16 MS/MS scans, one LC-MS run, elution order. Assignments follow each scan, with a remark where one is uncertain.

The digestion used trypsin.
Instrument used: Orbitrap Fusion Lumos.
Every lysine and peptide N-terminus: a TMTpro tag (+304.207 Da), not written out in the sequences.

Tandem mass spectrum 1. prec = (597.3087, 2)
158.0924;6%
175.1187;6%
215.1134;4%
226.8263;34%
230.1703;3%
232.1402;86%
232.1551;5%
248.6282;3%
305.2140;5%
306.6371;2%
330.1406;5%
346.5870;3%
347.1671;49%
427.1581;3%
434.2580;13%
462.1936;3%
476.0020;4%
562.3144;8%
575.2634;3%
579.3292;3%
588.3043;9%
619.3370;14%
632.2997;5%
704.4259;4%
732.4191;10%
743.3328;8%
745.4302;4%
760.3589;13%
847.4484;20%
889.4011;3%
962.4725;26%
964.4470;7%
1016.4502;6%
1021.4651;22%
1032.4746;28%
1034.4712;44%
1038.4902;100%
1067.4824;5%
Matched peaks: {"y1": 175.12, "y2": 232.14, "y3": 347.17, "y4": 462.19, "y6": 632.30, "y7": 760.36, "b1": 434.26, "b2": 562.31, "b3": 619.34, "b4": 732.42, "b5": 847.45, "b6": 962.47, "y1-17": 158.09, "y2-17": 215.11, "y3-17": 330.14, "y7-17": 743.33, "a4": 704.43, "prec-18(2+)": 588.30, "whole tag": 305.21}
Match: EQGLDDGR
Confidence: high, 99%
Intensity explained: 51% | Order taken from the database: none

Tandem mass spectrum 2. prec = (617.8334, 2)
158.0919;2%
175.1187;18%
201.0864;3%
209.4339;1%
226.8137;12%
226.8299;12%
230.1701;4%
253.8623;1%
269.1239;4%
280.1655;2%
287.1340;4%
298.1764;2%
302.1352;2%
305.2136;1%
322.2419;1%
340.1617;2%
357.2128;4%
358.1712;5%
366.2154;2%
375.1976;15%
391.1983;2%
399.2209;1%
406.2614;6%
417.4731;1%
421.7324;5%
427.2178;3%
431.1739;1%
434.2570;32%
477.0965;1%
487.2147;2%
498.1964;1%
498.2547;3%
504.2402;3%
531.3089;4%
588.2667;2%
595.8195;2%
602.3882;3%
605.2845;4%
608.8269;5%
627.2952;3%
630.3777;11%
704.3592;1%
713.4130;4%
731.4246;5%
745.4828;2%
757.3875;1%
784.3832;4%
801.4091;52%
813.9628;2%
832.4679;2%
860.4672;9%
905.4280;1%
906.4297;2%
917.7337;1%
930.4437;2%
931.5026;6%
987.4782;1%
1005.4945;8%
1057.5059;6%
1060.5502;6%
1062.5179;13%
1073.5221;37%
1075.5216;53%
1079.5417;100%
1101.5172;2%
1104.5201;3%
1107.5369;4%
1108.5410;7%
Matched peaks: {"y1": 175.12, "y3": 375.20, "y4": 504.24, "y5": 605.28, "y6": 704.36, "y7": 801.41, "b1": 434.26, "b2": 531.31, "b3": 630.38, "b4": 731.42, "b5": 860.47, "b6": 931.50, "b7": 1060.55, "y1-17": 158.09, "y2-17": 287.13, "y3-17": 358.17, "y4-17": 487.21, "y5-17": 588.27, "y7-17": 784.38, "b4-18": 713.41, "a1": 406.26, "a3": 602.39, "a5": 832.47, "prec-18(2+)": 608.83, "PVT-18 internal": 280.17, "PVT internal": 298.18, "TEA internal": 302.14, "PVTE internal": 427.22, "TEAE internal": 431.17, "PVTEA internal": 498.25, "PVTEAE internal": 627.30, "whole tag": 305.21}
Match: EPVTEAER
Confidence: high, 99%
Intensity explained: 42% | Order taken from the database: none

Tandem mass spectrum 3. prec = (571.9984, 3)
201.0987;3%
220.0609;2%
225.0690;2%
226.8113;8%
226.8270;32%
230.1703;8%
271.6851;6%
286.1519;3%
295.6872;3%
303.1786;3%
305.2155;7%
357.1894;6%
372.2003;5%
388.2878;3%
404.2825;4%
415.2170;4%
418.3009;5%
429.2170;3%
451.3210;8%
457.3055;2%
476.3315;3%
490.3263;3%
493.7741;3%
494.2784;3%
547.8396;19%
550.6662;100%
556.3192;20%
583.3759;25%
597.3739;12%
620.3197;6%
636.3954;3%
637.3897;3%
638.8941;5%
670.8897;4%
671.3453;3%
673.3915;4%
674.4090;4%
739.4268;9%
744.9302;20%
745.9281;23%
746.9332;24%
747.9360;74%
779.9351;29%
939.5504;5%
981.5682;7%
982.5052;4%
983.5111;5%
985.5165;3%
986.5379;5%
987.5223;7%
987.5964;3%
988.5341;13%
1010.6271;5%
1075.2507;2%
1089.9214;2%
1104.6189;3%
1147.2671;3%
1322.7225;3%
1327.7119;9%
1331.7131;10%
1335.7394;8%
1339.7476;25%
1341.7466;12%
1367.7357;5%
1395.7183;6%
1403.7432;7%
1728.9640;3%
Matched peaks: {"y2": 303.18, "y5": 620.32, "b1": 418.30, "b3(2+)": 490.33, "b4(2+)": 547.84, "b5(2+)": 597.37, "b6(2+)": 670.89, "y2-17": 286.15, "y3-17": 357.19, "y5-64": 556.32, "y6-64": 671.35, "prec-64(3+)": 550.67, "whole tag": 305.22}
Match: LEKDVM[Oxidation]AQR
Confidence: fairly high, 90%
Intensity explained: 28% | Order taken from the database: E2-K3, Q8-R9

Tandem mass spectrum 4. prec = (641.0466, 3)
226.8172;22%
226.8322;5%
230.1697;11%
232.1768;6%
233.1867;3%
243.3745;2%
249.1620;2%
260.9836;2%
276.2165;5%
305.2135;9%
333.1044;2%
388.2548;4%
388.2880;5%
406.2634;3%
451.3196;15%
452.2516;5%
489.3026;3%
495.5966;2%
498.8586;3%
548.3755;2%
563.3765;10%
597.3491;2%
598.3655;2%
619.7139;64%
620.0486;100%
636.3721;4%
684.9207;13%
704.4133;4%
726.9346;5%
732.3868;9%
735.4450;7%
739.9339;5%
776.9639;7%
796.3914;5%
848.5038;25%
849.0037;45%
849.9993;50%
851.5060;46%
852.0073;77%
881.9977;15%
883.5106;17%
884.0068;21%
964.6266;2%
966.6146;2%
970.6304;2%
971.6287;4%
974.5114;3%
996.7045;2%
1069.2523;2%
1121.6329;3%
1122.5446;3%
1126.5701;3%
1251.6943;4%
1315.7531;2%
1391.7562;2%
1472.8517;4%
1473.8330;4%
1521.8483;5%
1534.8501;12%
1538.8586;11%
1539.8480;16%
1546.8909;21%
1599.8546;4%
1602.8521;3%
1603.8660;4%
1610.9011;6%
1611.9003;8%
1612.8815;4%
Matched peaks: {"y1": 451.32, "y3": 996.70, "y3(2+)": 498.86, "y4(2+)": 563.38, "y6(2+)": 684.92, "y7(2+)": 735.45, "b1": 452.25, "b4": 796.39, "y7-17(2+)": 726.93, "b2-64": 489.30, "b4-64": 732.39, "b6-64": 974.51, "prec-64(3+)": 619.71, "whole tag": 305.21, "prec-64(3+)+i": 620.05}
Match: M[Oxidation]TQDELKK
Confidence: fairly high, 90%
Intensity explained: 32% | Order taken from the database: Q3-D4, L6-K7

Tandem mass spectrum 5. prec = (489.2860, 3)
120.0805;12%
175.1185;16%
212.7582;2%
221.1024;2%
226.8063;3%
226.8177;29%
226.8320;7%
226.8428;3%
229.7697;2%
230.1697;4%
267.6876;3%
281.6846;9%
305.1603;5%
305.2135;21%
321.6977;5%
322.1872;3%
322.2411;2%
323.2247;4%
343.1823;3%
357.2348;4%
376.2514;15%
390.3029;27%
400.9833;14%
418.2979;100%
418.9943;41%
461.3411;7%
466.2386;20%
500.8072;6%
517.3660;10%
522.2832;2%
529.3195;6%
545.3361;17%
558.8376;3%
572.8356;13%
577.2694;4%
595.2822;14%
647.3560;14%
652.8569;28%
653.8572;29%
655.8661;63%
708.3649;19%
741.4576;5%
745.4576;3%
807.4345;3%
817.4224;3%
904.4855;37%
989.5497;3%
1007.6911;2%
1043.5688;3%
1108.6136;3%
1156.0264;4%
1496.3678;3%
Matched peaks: {"y1": 175.12, "y2": 322.19, "y4": 466.24, "y5": 595.28, "y6": 708.36, "y7": 807.43, "y8": 904.49, "b2(2+)": 281.68, "b6(2+)": 500.81, "b7(2+)": 529.32, "b8(2+)": 572.84, "y2-17": 305.16, "y5-18": 577.27, "y9-17": 1043.57, "y9-17(2+)": 522.28, "b2-17": 545.34, "b3-17(2+)": 321.70, "b4-17": 741.46, "Imm-F": 120.08, "whole tag": 305.21}
Match: TRPVLEGSFR
Confidence: high, 99%
Intensity explained: 33% | Order taken from the database: T1-R2

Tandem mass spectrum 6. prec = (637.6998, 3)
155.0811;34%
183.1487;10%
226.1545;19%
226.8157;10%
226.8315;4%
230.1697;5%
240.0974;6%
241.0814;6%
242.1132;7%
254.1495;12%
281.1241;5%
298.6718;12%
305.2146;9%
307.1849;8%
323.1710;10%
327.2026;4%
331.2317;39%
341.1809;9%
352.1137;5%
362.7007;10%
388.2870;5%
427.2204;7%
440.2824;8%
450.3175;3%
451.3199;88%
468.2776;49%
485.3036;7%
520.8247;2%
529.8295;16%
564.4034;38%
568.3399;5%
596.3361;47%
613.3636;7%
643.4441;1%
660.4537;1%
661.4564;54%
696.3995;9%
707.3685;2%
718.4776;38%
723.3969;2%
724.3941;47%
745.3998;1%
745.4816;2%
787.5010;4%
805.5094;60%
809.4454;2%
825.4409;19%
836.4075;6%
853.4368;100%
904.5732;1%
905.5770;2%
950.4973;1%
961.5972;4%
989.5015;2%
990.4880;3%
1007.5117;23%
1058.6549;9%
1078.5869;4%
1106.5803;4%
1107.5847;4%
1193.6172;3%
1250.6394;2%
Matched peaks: {"y1": 451.32, "y2": 564.40, "y3": 661.46, "y3(2+)": 331.23, "y4": 718.48, "y5": 805.51, "y6": 904.57, "y7": 961.60, "y8": 1058.65, "y8(2+)": 529.83, "b1": 468.28, "b2": 596.34, "b3": 724.39, "b4": 853.44, "b5": 950.50, "b6": 1007.51, "b7": 1106.58, "b8": 1193.62, "b9": 1250.64, "y3-18": 643.44, "y5-18": 787.50, "y8-18(2+)": 520.82, "b3-17": 707.37, "b4-17": 836.41, "b6-18": 989.50, "b6-17": 990.49, "a1": 440.28, "a2": 568.34, "a3": 696.40, "a4": 825.44, "a7": 1078.59, "PG internal": 155.08, "SGP internal": 242.11, "PGV internal": 254.15, "PGVS internal": 341.18, "whole tag": 305.21, "b7+i": 1107.58}
Match: YQQEPGVSGPLK
Confidence: high, 99%
Intensity explained: 83% | Order taken from the database: none

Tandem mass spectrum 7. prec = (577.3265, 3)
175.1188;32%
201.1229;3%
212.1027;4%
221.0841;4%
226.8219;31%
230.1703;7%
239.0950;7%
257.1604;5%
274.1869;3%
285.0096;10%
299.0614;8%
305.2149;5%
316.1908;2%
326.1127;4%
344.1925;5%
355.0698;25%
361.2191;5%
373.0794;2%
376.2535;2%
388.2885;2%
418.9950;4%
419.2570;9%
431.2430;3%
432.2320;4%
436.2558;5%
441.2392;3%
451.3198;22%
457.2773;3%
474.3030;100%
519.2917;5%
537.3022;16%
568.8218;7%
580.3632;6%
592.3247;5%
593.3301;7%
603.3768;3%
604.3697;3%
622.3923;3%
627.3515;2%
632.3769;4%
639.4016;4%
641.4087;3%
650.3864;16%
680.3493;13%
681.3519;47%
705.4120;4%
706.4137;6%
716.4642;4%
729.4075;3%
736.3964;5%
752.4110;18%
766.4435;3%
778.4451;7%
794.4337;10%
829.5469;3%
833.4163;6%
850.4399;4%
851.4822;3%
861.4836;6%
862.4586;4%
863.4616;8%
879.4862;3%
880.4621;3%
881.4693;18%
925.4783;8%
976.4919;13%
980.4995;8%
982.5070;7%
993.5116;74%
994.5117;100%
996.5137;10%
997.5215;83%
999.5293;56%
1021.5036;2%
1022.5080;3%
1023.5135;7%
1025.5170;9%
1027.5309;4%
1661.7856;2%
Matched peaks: {"y1": 451.32, "y2": 580.36, "y4": 752.41, "y5": 851.48, "b1": 436.26, "b2": 537.30, "b3": 650.39, "b4": 778.45, "b5": 879.49, "b2-18": 519.29, "b3-18": 632.38, "b5-18": 861.48, "b5-17": 862.46, "a3": 622.39, "whole tag": 305.21}
Match: MTIQTVGDEK
Confidence: fairly high, 90%
Intensity explained: 13% | Order taken from the database: G7-D8
Further peaks fit a co-eluting peptide: NFDLSVR, charge 2, m/z 577.83; its peaks: y1 175.12, y2 274.19, y3 361.22, y4 474.30, b3 681.35, y6 736.40, b4 794.43, b5 881.47

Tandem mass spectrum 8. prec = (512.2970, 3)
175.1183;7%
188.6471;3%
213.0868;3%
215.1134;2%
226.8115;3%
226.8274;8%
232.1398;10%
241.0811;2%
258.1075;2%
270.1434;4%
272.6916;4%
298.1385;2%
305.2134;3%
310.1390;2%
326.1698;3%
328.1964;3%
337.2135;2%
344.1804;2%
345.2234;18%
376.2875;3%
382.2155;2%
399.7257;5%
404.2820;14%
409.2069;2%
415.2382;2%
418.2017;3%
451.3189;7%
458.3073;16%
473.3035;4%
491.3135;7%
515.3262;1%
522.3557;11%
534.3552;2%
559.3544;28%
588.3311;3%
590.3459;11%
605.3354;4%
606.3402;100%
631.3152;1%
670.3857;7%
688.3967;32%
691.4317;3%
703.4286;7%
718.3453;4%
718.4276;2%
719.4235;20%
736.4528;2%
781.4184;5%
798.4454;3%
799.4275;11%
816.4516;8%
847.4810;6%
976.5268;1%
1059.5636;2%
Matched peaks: {"y1": 175.12, "y2": 232.14, "y3": 345.22, "y4": 458.31, "y5": 559.35, "y6": 688.40, "y7": 816.45, "b1": 404.28, "b2": 491.31, "b3": 606.34, "b4": 719.42, "b5": 847.48, "b6": 976.53, "y2-17": 215.11, "y3-17": 328.20, "y6-18": 670.39, "y7-18": 798.45, "y7-17": 799.43, "y7-18(2+)": 399.73, "b2-18": 473.30, "b3-18": 588.33, "b7-18": 1059.56, "a1": 376.29, "a4": 691.43, "QE internal": 258.11, "ETL-18 internal": 326.17, "ETL internal": 344.18, "whole tag": 305.21}
Match: VSDLQETLIGR
Confidence: high, 99%
Intensity explained: 77% | Order taken from the database: none
Further peaks fit a co-eluting peptide: AVDLISNVAGDR, charge 3, m/z 511.96; its peaks: y4 418.20, b3 590.35, y6 631.32, b4 703.43, y7 718.35

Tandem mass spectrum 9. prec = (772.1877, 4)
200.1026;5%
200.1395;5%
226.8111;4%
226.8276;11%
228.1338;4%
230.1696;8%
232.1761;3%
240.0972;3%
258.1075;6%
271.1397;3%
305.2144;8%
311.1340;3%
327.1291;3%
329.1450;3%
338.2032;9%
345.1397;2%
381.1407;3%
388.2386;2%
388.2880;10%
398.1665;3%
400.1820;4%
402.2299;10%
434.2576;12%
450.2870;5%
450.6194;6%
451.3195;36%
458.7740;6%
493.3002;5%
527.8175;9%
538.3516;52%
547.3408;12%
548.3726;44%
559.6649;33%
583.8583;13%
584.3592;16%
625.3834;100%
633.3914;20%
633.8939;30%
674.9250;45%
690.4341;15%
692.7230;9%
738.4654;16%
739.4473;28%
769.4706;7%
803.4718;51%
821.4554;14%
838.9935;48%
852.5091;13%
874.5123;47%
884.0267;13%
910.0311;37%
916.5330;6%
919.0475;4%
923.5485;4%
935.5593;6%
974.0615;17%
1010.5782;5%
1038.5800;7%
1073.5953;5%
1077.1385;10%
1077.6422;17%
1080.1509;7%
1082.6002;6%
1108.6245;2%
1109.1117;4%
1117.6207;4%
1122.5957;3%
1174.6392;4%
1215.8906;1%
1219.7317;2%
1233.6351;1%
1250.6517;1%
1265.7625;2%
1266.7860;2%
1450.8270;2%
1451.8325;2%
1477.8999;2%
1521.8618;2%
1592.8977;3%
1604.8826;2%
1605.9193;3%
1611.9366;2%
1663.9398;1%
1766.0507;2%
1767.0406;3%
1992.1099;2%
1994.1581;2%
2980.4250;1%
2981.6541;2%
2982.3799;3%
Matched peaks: {"y1": 451.32, "y2": 538.35, "y3": 625.38, "y4": 738.47, "y5": 852.51, "y6": 923.55, "y7": 1010.58, "b1": 434.26, "b2": 547.34, "b5": 916.53, "b6(2+)": 674.93, "b7(2+)": 739.45, "b9(2+)": 838.99, "b10(2+)": 874.51, "b11(2+)": 910.03, "b12(2+)": 974.06, "b13(2+)": 1038.58, "b15(2+)": 1117.62, "b16(2+)": 1174.64, "y8-17": 1122.60, "y9-17": 1250.65, "b15-17(2+)": 1109.11, "QA internal": 200.10, "NL-28 internal": 200.14, "NL internal": 228.13, "EQ-18 internal": 240.10, "EQ internal": 258.11, "QAA internal": 271.14, "EQA-18 internal": 311.13, "QES-18 internal": 327.13, "EQA internal": 329.15, "QES internal": 345.14, "EQAA internal": 400.18, "whole tag": 305.21}
Match: ELQQLKEQAAAQESANLSSK
Confidence: high, 99%
Intensity explained: 55% | Order taken from the database: Q3-L5, Q8-A9

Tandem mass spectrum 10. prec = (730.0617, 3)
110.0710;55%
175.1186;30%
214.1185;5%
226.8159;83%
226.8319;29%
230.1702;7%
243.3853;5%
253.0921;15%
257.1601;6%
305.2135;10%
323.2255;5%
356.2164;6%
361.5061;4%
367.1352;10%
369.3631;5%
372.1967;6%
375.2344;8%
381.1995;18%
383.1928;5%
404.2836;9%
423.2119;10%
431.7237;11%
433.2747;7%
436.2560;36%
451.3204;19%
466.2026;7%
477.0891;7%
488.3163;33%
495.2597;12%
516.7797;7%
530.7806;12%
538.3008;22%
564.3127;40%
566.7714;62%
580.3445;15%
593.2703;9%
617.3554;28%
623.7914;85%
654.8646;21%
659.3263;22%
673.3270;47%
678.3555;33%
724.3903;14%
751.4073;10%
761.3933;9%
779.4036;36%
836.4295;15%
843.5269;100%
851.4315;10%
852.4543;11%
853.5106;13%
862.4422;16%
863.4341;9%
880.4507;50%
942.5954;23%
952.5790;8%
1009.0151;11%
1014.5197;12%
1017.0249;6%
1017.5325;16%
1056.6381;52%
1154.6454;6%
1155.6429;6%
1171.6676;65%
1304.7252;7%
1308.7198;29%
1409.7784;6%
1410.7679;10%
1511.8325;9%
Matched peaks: {"y1": 175.12, "y3": 375.23, "y4": 488.32, "y5": 617.36, "y7": 843.53, "y8": 942.60, "y9": 1056.64, "y10": 1171.67, "y11": 1308.72, "y11(2+)": 654.86, "y12": 1409.78, "b1": 436.26, "b2": 564.31, "b3": 678.36, "b4": 779.40, "b5": 880.45, "b7(2+)": 566.77, "b8(2+)": 623.79, "b9(2+)": 673.33, "y2-17": 257.16, "y10-17": 1154.65, "b4-18": 761.39, "b5-18": 862.44, "a4": 751.41, "a5": 852.45, "prec-17(3+)": 724.39, "NV internal": 214.12, "HD internal": 253.09, "ILE internal": 356.22, "HDN internal": 367.14, "HDNV internal": 466.20, "Imm-H": 110.07, "whole tag": 305.21, "y10-17+i": 1155.64}
Match: MQNTTHDNVILELTVR
Confidence: high, 99%
Intensity explained: 68% | Order taken from the database: T14-V15

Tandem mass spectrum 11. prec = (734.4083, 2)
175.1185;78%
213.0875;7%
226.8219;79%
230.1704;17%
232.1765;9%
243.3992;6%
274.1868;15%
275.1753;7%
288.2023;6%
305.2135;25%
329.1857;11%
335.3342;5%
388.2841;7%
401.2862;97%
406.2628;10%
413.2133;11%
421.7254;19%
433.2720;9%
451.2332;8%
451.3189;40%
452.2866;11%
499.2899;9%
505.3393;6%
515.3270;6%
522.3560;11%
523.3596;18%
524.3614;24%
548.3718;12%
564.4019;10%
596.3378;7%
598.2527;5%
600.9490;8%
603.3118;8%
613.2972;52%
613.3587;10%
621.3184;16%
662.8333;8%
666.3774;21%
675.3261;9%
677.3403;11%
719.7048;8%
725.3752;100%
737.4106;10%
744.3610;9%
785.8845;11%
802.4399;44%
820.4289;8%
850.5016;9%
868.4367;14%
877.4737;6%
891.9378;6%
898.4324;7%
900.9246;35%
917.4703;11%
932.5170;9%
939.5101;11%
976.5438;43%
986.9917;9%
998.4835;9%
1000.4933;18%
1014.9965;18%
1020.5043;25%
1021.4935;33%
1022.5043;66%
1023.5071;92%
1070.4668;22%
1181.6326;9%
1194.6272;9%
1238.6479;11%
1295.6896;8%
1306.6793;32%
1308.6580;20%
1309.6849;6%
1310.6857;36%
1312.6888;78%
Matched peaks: {"y1": 175.12, "y2": 274.19, "y7": 802.44, "y8": 917.47, "b1": 452.29, "b3": 666.38, "b4": 737.41, "b5": 850.50, "b8": 1194.63, "a2": 523.36, "whole tag": 305.21}
Match: FVDALTNEVR
Confidence: fairly high, 90%
Intensity explained: 16% | Order taken from the database: T6-E8

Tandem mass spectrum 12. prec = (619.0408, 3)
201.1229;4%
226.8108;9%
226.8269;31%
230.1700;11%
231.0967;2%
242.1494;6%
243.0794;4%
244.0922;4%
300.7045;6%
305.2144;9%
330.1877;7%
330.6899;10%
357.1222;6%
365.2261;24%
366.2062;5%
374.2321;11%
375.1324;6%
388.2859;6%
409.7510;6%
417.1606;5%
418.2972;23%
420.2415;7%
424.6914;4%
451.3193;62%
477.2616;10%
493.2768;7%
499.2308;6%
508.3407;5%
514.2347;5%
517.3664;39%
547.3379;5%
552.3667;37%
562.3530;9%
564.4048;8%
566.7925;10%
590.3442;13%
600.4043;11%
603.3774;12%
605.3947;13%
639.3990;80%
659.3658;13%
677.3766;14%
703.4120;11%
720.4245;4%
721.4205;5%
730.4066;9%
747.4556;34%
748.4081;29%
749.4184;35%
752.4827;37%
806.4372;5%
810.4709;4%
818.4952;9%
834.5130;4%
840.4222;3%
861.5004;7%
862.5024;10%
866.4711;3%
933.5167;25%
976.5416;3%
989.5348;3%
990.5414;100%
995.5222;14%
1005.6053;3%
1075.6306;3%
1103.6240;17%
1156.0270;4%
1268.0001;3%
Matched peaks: {"y1": 451.32, "y2": 552.37, "y3": 639.40, "y4": 752.48, "b1": 418.30, "b2": 517.37, "b4": 747.46, "b5": 818.50, "b6": 933.52, "b7": 990.54, "b8": 1103.62, "b3-18": 600.40, "a8": 1075.63, "VT internal": 201.12, "TE internal": 231.10, "ADG internal": 244.09, "TEAD internal": 417.16, "whole tag": 305.21}
Match: LVTEADGIISTK
Confidence: high, 99%
Intensity explained: 53% | Order taken from the database: T3-E4

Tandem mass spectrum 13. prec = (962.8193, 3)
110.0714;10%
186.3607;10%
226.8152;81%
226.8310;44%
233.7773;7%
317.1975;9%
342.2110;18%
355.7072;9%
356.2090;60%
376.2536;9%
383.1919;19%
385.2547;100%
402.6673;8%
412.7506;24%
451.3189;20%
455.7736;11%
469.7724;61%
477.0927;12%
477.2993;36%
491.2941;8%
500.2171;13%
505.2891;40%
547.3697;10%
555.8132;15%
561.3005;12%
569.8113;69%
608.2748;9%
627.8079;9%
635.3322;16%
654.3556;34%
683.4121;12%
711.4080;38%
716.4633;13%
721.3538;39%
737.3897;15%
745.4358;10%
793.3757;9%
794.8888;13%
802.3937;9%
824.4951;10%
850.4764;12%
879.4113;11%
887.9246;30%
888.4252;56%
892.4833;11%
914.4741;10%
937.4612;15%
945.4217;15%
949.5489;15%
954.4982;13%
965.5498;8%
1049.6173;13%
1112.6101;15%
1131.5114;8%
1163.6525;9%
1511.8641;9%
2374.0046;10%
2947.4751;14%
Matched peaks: {"y3": 385.25, "y6": 654.36, "y8": 914.47, "y10": 1112.61, "b1": 376.25, "b2": 477.30, "b4": 711.41, "b4(2+)": 356.21, "b5": 824.50, "b5(2+)": 412.75, "b6(2+)": 469.77, "b7(2+)": 505.29, "b8(2+)": 569.81, "b9(2+)": 635.33, "b11(2+)": 721.35, "b12(2+)": 794.89, "b14(2+)": 887.92, "b15(2+)": 937.46, "y7-64": 737.39, "y8-64": 850.48, "y9-64": 949.55, "b8-17(2+)": 561.30, "b14-17(2+)": 879.41, "a4": 683.41, "GDPL internal": 383.19, "Imm-H": 110.07, "b14(2+)+i": 888.43}
Match: ATPHINAEMGDFADVVLM[Oxidation]PGDPLR
Confidence: high, 99%
Intensity explained: 64% | Order taken from the database: P3-H4, G10-D11, A13-D14, L17-M18, P19-D21, P22-R24

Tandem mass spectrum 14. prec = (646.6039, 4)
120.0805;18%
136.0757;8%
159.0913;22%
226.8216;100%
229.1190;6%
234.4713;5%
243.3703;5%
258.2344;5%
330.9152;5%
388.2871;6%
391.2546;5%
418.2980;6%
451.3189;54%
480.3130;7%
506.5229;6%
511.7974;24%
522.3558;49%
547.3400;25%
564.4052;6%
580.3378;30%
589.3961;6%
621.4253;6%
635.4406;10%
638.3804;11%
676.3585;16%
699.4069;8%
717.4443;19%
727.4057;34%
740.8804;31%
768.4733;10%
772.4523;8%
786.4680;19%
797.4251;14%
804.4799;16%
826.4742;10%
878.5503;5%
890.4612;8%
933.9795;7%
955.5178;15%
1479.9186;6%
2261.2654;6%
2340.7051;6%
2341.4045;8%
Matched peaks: {"y6(2+)": 511.80, "y9(2+)": 676.36, "y10(2+)": 740.88, "y11(2+)": 797.43, "y12(2+)": 890.46, "y13(2+)": 933.98, "b1": 418.30, "b2": 547.34, "b4": 717.44, "b5": 804.48, "b5-18": 786.47, "Imm-W": 159.09}
Match: LEVASWLEDVDGKQETR
Confidence: high, 99%
Intensity explained: 31% | Order taken from the database: V3-A4, D9-D11, G12-R17
Further peaks fit a co-eluting peptide: GFAFVEMSTDDEAATAIAK, charge 4, m/z 646.34; its peaks: y1 451.32, y2 522.36, b3 580.34, y3 635.44, b4 727.41, b5 826.47, b6 955.52

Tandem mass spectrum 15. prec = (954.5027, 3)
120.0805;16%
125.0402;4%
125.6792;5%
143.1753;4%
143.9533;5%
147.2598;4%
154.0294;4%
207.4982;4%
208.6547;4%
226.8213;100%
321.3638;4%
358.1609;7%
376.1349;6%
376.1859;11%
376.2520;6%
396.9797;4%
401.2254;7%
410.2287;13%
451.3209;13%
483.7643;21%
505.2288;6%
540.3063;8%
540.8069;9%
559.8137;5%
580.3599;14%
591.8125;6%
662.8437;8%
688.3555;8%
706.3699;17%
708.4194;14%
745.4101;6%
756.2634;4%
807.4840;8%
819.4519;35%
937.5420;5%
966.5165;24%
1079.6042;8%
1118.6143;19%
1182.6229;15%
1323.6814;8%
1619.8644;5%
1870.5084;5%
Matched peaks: {"y1": 451.32, "y2": 580.36, "y3": 708.42, "y4": 807.48, "y7": 1182.62, "y7(2+)": 591.81, "b1": 376.25, "b5": 706.37, "b6": 819.45, "b7": 966.52, "b8": 1079.60, "b10": 1323.68, "y7-64": 1118.61, "y7-64(2+)": 559.81, "b5-18": 688.36, "LDE internal": 358.16, "PMM[Oxidation] internal": 376.13, "FLD internal": 376.19, "FLDE internal": 505.23, "Imm-F": 120.08}
Match: ADGGTLFLDELATAPMM[Oxidation]VQEK
Confidence: low, 55%
Could also be: ADGGTLFLDELATAPM[Oxidation]MVQEK (low, 40%)

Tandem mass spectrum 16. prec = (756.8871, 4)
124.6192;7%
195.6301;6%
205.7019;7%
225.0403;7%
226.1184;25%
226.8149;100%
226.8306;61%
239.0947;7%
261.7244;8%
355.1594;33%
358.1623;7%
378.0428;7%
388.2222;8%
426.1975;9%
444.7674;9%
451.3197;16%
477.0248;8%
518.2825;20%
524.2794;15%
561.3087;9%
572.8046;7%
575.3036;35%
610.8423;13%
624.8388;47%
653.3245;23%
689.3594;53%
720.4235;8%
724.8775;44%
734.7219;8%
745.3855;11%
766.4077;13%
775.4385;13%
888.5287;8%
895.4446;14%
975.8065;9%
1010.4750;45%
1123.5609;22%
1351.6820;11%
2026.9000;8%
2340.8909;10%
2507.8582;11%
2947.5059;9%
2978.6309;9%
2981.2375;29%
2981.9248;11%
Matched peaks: {"y4": 524.28, "y5": 653.32, "y6": 766.41, "y7": 895.44, "y8": 1010.48, "y9": 1123.56, "y11": 1351.68, "b4": 775.44, "b4(2+)": 388.22, "b5": 888.53, "b5(2+)": 444.77, "b6(2+)": 518.28, "b7(2+)": 575.30, "b8(2+)": 624.84, "b9(2+)": 689.36, "b10(2+)": 724.88, "PQ internal": 226.12, "PQE internal": 355.16, "IDE internal": 358.16, "EAPQ internal": 426.20}
Match: AHYVLM[Oxidation]NVEAPQEVIDELETTFR
Confidence: high, 99%
Intensity explained: 54% | Order taken from the database: A1-V4, P11-Q12, E13-V14, T20-R23